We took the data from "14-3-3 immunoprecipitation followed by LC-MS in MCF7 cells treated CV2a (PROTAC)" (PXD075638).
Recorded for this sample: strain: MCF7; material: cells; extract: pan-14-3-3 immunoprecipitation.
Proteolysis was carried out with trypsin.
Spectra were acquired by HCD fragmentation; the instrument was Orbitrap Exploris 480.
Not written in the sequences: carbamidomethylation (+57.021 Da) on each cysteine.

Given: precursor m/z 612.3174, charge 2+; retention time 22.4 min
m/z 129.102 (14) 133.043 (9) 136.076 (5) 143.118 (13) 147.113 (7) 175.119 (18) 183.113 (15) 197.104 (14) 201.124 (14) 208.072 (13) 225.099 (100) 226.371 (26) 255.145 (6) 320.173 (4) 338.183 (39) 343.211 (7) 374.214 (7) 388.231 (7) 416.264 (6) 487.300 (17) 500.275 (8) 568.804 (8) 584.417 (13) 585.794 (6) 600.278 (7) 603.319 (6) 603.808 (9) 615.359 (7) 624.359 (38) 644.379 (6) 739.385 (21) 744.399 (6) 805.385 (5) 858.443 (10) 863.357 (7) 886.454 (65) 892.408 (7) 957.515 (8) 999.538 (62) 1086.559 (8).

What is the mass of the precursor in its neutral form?
It comes to 1222.620 Da, via (m/z − 1.00728) × 2.

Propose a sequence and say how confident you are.
SHLFDHVVNR
How sure: 0.99

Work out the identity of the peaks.
| m/z | ion |
|---|---|
| 175.12 | y1 |
| 197.10 | a2 |
| 225.10 | b2 |
| 320.17 | b3-H2O |
| 338.18 | b3 |
| 388.23 | y3 |
| 487.30 | y4 |
| 500.28 | y8++ |
| 568.80 | y9++ |
| 600.28 | b5 |
| 603.32 | prec-H2O++ |
| 603.81 | prec-NH3++ |
| 624.36 | y5 |
| 739.39 | y6 |
| 886.45 | y7 |
| 999.54 | y8 |

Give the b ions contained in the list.
b2, b3 and b5.

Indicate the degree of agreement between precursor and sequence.
That is an error of -0.4 ppm, since the calculated m/z is 612.3176.

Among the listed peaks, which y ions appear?
y1, y3, y4, y5, y6, y7, y8 and y9.

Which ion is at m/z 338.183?
m/z 338.183 corresponds to b3, i.e. the first 3 residues (SHL), charge 1+.